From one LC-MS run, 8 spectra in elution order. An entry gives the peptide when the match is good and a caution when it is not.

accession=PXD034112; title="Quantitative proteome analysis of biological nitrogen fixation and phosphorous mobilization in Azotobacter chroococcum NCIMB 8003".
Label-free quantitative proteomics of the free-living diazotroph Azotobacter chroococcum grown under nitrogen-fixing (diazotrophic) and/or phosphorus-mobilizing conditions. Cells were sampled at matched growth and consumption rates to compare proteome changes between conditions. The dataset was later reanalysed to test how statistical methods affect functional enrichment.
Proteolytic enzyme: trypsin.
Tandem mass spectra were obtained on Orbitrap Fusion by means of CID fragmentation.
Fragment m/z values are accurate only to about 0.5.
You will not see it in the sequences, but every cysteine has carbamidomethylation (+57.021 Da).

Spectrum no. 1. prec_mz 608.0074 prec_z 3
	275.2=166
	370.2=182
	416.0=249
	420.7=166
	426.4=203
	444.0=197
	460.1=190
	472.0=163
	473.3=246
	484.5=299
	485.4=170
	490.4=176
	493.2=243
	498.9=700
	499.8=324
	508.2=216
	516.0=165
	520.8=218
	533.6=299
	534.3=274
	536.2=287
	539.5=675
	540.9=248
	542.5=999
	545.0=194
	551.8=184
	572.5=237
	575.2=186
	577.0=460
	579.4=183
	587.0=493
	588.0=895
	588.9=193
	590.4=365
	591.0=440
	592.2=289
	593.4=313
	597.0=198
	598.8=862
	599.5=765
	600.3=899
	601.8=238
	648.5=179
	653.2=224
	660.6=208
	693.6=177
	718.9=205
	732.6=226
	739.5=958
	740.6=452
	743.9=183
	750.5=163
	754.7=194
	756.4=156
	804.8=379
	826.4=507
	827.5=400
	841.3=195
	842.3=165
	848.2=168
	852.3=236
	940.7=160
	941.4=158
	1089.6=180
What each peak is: 739.5 y7, 826.4 y8, 648.5 y12^2, 498.9 b8^2, 542.5 b9^2, 591.0 b10^2, 370.2 y3-NH3 or y7^2, 740.6 y7 M+1
Suggested sequence: KRNQHGFQSPTGPLVR, 0.45 or KRNQHGFQSPTGPIVR, 0.45
I/L variants: identical fragment masses.
Measured neutral mass: 1821.000 Da

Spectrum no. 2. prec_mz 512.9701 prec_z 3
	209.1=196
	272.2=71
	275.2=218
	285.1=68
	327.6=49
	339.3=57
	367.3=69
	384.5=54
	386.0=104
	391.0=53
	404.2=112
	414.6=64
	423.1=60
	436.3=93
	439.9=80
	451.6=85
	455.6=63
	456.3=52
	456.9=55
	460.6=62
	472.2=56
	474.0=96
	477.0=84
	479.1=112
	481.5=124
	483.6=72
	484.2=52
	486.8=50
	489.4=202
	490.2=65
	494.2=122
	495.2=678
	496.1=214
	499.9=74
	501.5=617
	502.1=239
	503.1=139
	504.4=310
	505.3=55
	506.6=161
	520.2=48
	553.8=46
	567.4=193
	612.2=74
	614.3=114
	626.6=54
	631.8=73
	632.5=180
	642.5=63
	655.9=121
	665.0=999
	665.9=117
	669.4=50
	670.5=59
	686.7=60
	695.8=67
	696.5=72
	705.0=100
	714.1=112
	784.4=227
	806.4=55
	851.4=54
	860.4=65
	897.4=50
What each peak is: 275.2 y2, 404.2 y3, 860.4 y7, 665.0 y12^2, 489.4 y13^3, 209.1 b2, 339.3 b7^2, 806.4 b8, 567.4 b11^2, 614.3 y5-H2O, 655.9 y12-H2O^2
Suggested sequence: AHGALKVEVLDEKK, 0.99
PTMs: none
Chemical formula: C68H117N19O21
Calculated monoisotopic mass: 1535.8671 Da
Error: +13.9 ppm
Measured neutral mass: 1535.888 Da

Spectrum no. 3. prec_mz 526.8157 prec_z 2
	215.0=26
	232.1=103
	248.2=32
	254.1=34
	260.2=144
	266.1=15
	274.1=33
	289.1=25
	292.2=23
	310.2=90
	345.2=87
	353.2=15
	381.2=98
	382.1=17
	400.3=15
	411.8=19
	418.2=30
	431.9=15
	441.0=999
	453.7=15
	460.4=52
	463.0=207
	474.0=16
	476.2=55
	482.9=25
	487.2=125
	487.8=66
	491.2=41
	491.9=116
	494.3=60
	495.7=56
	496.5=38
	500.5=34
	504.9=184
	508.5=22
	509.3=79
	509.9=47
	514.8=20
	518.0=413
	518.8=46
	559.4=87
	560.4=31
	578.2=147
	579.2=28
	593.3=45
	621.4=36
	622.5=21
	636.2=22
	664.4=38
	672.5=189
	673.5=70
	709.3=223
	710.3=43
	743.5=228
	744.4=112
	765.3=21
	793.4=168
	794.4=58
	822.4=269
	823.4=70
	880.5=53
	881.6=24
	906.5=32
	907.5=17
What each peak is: 260.2 y2, 460.4 y4, 559.4 y5, 672.5 y6, 743.5 y7, 880.5 y8, 441.0 y8^2, 310.2 b3, 381.2 b4, 494.3 b5, 593.3 b6, 664.4 b7, 793.4 b8, 906.5 b9, 292.2 b3-H2O, 476.2 b5-H2O, 518.0 p-H2O^2, 382.1 b4 M+1, 560.4 y5 M+1, 673.5 y6 M+1, 744.4 y7 M+1, 794.4 b8 M+1, 881.6 y8 M+1, 907.5 b9 M+1
Suggested sequence: ATHAIVAELK, 0.99
PTMs: none
Chemical formula: C47H81N13O14
Calculated monoisotopic mass: 1051.6026 Da
Error: +13.5 ppm
Measured neutral mass: 1051.617 Da

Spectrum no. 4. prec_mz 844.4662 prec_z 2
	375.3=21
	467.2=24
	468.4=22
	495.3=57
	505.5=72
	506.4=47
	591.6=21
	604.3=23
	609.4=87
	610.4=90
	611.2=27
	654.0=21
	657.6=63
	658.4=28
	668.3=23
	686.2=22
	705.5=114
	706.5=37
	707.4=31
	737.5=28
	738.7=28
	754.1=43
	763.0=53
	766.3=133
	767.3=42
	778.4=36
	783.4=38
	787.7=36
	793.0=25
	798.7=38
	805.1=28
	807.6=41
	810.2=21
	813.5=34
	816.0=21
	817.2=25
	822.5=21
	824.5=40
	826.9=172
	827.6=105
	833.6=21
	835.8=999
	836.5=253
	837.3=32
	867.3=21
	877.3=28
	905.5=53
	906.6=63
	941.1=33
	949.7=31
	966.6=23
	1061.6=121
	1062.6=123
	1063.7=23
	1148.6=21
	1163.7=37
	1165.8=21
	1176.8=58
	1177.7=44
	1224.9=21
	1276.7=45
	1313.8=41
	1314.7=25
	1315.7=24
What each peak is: 505.5 y5, 604.3 y6, 705.5 y7, 905.5 y9, 1061.6 y11, 1176.8 y12, 375.3 b3, 783.4 b7, 495.3 b4-NH3, 609.4 b5-H2O, 610.4 b5-NH3, 766.3 b7-NH3, 966.6 b9-NH3, 1165.8 b11-H2O, 835.8 p-H2O^2, 611.2 b5-NH3 M+1, 706.5 y7 M+1, 767.3 b7-NH3 M+1, 1177.7 y12 M+1
Suggested sequence: QFVHDGVTVTVTGISK, 0.99
PTMs: none
Chemical formula: C75H122N20O24
Calculated monoisotopic mass: 1686.8941 Da
Error: +14.1 ppm
Measured neutral mass: 1686.918 Da

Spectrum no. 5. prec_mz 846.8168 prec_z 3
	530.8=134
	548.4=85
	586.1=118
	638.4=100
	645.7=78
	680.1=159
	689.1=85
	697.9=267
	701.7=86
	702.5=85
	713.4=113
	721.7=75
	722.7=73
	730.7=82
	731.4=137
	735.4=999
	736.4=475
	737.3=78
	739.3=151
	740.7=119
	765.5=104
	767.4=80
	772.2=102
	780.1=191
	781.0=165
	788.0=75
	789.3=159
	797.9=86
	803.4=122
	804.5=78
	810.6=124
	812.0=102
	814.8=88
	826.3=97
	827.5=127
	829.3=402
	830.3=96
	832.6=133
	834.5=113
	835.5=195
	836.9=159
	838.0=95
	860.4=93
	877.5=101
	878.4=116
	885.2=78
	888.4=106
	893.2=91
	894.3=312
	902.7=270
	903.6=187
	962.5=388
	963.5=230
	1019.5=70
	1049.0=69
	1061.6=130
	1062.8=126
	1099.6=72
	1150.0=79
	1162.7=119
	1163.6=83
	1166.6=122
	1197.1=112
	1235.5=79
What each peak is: 638.4 y5, 735.4 y6, 962.5 y8, 1061.6 y9, 1162.7 y10, 645.7 y11^2, 731.4 y13^2, 1099.6 y20^2, 877.5 b8, 689.1 b13^2, 789.3 b15^2, 902.7 b17^2, 736.4 y6 M+1, 963.5 y8 M+1, 1163.6 y10 M+1
Suggested sequence: QLVSHKAITVNGQTVNIPSYQIK, 0.99
PTMs: none
Chemical formula: C113H188N32O34
Calculated monoisotopic mass: 2537.3966 Da
Error: +12.6 ppm
Measured neutral mass: 2537.429 Da

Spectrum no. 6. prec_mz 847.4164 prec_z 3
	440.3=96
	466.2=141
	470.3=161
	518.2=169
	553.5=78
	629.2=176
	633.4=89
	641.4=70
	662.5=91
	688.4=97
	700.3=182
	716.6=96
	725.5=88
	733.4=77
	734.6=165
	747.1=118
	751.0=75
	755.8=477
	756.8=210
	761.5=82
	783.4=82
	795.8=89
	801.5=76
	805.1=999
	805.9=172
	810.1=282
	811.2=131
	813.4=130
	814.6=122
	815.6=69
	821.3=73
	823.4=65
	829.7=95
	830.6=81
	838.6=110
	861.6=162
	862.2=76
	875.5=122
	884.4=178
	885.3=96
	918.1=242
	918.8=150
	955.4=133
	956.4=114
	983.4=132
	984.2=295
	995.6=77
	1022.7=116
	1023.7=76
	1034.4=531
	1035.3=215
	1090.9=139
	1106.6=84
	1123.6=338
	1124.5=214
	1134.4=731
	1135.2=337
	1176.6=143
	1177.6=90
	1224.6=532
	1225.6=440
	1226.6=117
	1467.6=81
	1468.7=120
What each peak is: 783.4 y7, 805.1 y15^2, 861.6 y16^2, 918.1 y17^2, 1034.4 y19^2, 1090.9 y20^2, 1134.4 y21^2, 823.4 y8-NH3, 801.5 b7-H2O, 983.4 y18^2 or b18-H2O^2
Suggested sequence: LCSLTMLLPHGYEGQGPEHSSAR, 0.90
PTMs: only the fixed ones
Chemical formula: C108H170N32O35S2
Calculated monoisotopic mass: 2539.1948 Da
Error: +12.8 ppm
Measured neutral mass: 2539.227 Da

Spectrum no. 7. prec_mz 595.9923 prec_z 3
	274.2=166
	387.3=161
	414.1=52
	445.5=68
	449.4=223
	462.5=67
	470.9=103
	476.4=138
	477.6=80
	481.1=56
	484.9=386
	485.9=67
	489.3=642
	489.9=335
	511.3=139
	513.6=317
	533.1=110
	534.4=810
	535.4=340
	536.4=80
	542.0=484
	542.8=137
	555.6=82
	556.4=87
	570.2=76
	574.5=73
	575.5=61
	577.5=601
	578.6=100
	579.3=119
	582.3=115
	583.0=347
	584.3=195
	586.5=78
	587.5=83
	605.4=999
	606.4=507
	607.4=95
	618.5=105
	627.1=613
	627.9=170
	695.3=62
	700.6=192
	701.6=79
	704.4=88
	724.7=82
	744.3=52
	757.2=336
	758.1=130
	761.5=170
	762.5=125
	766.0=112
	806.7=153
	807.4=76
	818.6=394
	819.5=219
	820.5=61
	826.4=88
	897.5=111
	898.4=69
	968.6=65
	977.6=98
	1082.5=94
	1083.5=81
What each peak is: 274.2 y2, 387.3 y3, 534.4 y4, 605.4 y5, 704.4 y6, 761.5 y7, 818.6 y8, 445.5 y9^2, 481.1 y10^2, 618.5 y12^2, 826.4 b7, 897.5 b8, 449.4 b8^2, 968.6 b9, 484.9 b9^2, 513.6 b10^2, 1082.5 b11, 542.0 b11^2, 627.1 b13^2, 700.6 b14^2, 757.2 b15^2, 806.7 b16^2, 587.5 y5-H2O, 582.3 b12-H2O^2, 535.4 y4 M+1, 606.4 y5 M+1, 819.5 y8 M+1, 898.4 b8 M+1, 1083.5 b11 M+1
Suggested sequence: ADINHFQAAGGVAFLVR, 0.99
PTMs: none
Chemical formula: C81H124N24O22
Calculated monoisotopic mass: 1784.9322 Da
Error: +12.8 ppm
Measured neutral mass: 1784.955 Da

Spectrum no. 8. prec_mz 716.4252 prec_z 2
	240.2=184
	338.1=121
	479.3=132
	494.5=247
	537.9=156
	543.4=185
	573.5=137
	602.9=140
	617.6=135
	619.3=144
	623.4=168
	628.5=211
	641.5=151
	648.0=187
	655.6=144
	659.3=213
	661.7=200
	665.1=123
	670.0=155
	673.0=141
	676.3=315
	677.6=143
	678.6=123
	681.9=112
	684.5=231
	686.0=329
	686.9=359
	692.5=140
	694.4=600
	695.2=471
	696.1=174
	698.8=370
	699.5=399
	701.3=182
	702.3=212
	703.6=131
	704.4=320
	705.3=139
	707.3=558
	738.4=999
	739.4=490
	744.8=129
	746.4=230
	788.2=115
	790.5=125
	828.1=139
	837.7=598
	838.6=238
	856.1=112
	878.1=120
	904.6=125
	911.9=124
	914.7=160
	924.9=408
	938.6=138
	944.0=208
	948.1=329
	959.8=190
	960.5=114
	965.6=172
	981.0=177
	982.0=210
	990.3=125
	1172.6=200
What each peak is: 641.5 y5, 738.4 y6, 837.7 y7, 965.6 y8, 338.1 b3, 694.4 b6, 938.6 b8, 1172.6 b10, 623.4 y5-H2O, 707.3 p-H2O^2, 739.4 y6 M+1, 838.6 y7 M+1
Suggested sequence: [Gln->pyro-Glu]-QLIEKVPFYAIK, 0.99
PTMs: cyclisation to pyroglutamate on the N-terminus
Chemical formula: C71H110N14O17
Calculated monoisotopic mass: 1430.8173 Da
Error: +12.9 ppm
Measured neutral mass: 1430.836 Da